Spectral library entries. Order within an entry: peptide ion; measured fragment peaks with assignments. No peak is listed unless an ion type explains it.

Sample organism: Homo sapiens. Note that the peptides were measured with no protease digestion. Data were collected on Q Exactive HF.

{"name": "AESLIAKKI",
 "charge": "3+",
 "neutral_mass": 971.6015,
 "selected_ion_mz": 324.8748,
 "productMz": [901.572,883.563,772.531,572.414,459.330,441.319,388.293,343.253,328.236,314.208,260.198,201.087,173.092,132.103,86.097,84.045],
 "rel": [13.0,51.0,43.7,61.9,43.8,7.9,10.3,8.8,8.4,5.6,24.4,15.2,40.0,10.0,100.0,6.7],
 "ann": ["y8","y8-H2O","y7","y5","y4","y4-H2O","y3","y6++","int(AKK)","int(SLI)","y2","b2","a2","y1","Imm-L/I","Imm-E-H2O"]}
Assignment confidence: very high

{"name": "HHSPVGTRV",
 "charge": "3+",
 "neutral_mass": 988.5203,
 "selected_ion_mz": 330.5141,
 "productMz": [531.324,432.257,375.235,362.157,344.147,275.125,258.145,257.162,110.072,100.076,74.061,72.082,70.066],
 "rel": [6.2,100.0,5.1,24.8,10.3,16.9,8.3,3.7,10.5,3.9,4.0,22.1,93.9],
 "ann": ["y5","y4","y3","b3","b3-H2O","b2","int(VGT)","y2-NH3","Imm-H","y1-H2O","Imm-T","Imm-V","Imm-P"]}
Assignment confidence: very high

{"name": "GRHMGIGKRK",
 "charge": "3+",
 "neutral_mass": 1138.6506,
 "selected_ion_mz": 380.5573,
 "productMz": [1139.654,789.476,658.436,652.334,624.341,601.414,539.252,488.331,471.307,463.776,351.190,329.722,244.670,241.619,214.131,176.098,130.087,129.103,112.087,110.072,104.054,86.097,84.082],
 "rel": [100.0,7.5,13.8,5.0,19.3,3.6,46.4,31.8,2.4,2.1,18.4,2.4,4.0,3.2,2.6,3.0,2.1,21.7,2.3,3.9,13.1,13.5,23.2],
 "ann": ["precursor","y7","y6","b6","a6","y5","b5","y4","y4-NH3","y8++","b3","y6++","y4++","b4++","b2","b3++","y1-NH3","y1-H2O","Imm-R-NH3","Imm-H","Imm-M","Imm-L/I","Imm-K-NH3"]}
Assignment confidence: very high